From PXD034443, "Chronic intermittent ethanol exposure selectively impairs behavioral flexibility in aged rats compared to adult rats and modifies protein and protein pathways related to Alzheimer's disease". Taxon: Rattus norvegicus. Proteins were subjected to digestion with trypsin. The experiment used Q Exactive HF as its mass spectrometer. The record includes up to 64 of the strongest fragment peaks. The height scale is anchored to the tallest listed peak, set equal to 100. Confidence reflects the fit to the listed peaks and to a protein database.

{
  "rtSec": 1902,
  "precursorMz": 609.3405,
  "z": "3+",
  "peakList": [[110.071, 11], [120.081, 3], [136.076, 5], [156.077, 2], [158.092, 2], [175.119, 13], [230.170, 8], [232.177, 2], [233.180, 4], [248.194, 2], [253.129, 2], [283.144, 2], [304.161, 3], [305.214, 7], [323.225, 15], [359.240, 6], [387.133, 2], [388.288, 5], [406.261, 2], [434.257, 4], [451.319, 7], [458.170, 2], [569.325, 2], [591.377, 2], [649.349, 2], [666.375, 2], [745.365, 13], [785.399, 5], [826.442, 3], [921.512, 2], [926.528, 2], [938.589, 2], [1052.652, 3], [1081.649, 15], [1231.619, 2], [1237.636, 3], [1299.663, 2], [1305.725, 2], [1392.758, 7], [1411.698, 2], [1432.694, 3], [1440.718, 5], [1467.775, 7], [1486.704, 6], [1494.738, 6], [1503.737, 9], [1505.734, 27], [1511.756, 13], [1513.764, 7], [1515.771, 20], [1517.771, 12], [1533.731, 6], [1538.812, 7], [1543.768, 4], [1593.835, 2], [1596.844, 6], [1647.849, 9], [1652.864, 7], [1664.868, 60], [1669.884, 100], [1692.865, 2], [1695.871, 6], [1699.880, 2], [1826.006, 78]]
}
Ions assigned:
158.092	y1-NH3
175.119	y1
305.214	whole tag
359.240	y3
406.261	a1
434.257	b1
649.349	b3
745.365	y6
1081.649	b4
1305.725	y8
1392.758	y9
1467.775	b7
1538.812	b8
1826.006	prec
Likeliest peptide: [TMTpro]-ESQK[TMTpro]PC[Carbamidomethyl]EALR (90%)
Modifications: a TMTpro tag on the N-terminus, a TMTpro tag on K4 and carbamidomethylation on C6 | Formula: C65[13C]14H134N18[15N]4O24S | Calculated monoisotopic mass: 1825.0013 Da | From protein: Calcium/calmodulin-dependent protein kinase kinase 2 (Camkk2, O88831) | Protein's organism: Rattus norvegicus